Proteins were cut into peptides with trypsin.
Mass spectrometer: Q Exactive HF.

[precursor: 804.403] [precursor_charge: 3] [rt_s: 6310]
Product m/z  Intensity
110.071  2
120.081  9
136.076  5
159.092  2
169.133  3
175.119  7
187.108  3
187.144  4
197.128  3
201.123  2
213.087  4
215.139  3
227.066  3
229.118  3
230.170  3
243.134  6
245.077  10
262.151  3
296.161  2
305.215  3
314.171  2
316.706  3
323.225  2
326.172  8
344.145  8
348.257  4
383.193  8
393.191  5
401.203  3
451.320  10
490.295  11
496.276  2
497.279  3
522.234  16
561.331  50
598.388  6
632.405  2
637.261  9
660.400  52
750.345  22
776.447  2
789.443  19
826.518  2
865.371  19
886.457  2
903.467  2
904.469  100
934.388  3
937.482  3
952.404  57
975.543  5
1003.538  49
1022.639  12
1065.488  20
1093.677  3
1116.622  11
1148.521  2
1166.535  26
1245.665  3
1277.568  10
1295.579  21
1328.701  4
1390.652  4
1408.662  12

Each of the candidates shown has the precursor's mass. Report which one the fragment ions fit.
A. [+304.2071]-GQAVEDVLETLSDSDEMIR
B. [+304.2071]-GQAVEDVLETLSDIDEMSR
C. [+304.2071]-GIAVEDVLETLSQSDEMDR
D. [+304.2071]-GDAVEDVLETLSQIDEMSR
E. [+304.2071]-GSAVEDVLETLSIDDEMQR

B. Series b and y, matched ions: 16 for A, 20 for B, 1 for C, 6 for D and 1 for E.

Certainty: almost certain, 99%
What each peak is: 175.119 (y1) | 187.144 (internal TL-CO) | 197.128 (internal TL-H2O) | 201.123 (internal LS) | 215.139 (internal TL) | 227.066 (internal ED-H2O) | 229.118 (internal VE) | 243.134 (internal LE) | 245.077 (internal ED) | 262.151 (y2) | 305.215 (intact tag) | 344.145 (internal VED) | 393.191 (y3) | 490.295 (b2) | 522.234 (y4) | 561.331 (b3) | 632.405 (a4) | 637.261 (y5) | 660.400 (b4) | 750.345 (y6) | 789.443 (b5) | 865.371 (y7) | 886.457 (b6-H2O) | 904.469 (b6) | 934.388 (y8-H2O) | 952.404 (y8) | 975.543 (a7) | 1003.538 (b7) | 1065.488 (y9) | 1116.622 (b8) | 1148.521 (y10-H2O) | 1166.535 (y10) | 1245.665 (b9) | 1277.568 (y11-H2O) | 1295.579 (y11) | 1328.701 (b10-H2O) | 1390.652 (y12-H2O) | 1408.662 (y12)